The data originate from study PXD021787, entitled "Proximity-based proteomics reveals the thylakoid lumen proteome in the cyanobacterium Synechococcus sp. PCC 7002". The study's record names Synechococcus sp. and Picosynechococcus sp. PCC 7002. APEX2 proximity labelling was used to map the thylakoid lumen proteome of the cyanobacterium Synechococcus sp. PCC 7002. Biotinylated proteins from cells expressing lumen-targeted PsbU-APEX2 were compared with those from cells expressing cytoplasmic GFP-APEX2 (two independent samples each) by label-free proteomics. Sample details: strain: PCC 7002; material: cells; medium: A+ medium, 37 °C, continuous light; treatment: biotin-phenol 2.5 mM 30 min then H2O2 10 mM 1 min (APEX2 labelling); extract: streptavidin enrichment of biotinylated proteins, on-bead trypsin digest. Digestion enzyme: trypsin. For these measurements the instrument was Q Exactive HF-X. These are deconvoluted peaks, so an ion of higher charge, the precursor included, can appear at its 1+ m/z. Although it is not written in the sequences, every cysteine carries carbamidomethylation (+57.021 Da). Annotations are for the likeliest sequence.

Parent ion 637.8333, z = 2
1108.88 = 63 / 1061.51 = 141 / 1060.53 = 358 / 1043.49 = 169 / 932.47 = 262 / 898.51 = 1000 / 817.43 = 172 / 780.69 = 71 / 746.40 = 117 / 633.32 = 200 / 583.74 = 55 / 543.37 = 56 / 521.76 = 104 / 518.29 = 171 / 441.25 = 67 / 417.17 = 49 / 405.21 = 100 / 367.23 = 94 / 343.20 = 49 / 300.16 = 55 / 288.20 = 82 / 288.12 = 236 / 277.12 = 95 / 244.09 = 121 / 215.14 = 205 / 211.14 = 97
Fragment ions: 405.21 = y3, 518.29 = y4, 633.32 = y5, 746.40 = y6, 817.43 = y7, 932.47 = y8, 1060.53 = y9, 215.14 = b2, 343.20 = b3, 1043.49 = y9-NH3, 521.76 = y9-H2O++, 244.09 = internal QD, 300.16 = internal DAL
Best candidate: TIQDALDLTER, probability 99%
Mods: none | Matched intensity: 50% | Bonds covered: 7 of 10 | Source protein: DNA-directed RNA polymerase subunit gamma (rpoC1, Q55085) | Measured neutral mass: 1273.652 Da | Residues the ladder does not order: T1-I2, T9-R11